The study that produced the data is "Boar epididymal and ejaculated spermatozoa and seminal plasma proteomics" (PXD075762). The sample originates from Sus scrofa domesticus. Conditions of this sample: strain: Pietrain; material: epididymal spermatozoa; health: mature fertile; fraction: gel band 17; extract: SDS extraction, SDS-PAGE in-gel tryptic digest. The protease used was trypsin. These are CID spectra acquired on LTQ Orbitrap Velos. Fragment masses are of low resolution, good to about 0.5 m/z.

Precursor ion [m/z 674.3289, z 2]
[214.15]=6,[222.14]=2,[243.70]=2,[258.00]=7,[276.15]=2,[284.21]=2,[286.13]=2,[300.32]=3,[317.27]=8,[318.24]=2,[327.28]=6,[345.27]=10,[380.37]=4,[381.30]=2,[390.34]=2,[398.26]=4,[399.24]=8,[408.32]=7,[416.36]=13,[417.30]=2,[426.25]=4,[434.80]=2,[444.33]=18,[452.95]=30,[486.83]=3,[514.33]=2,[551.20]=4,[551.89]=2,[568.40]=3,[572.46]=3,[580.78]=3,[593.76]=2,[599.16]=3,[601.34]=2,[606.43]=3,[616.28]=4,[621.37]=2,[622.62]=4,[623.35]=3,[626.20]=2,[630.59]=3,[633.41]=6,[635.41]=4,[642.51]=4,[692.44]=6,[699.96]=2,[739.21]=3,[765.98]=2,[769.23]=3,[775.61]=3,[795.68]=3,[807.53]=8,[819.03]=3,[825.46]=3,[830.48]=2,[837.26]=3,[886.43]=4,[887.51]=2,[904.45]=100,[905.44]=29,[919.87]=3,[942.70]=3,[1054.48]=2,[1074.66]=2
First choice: VSSGLPN(+0.98)GSQSASR - 85%
Modifications: deamidation on N7; Calculated mass: 1346.6426 Da; Precursor error: +0.5 ppm; Matched intensity: 55%; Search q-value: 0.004; Species: Sus scrofa; Neutral mass: 1346.643 Da; Order taken from the database: V1-S3, G4-L5, S9-R14
Ions assigned: {"y9": 904.45, "y9++": 452.95, "y9 isotope": 905.44, "b5": 444.33, "a5": 416.36, "y8": 807.53, "y7": 692.44, "y9-H2O": 886.43, "b5-H2O": 426.25, "y6": 635.41, "y11": 1074.66}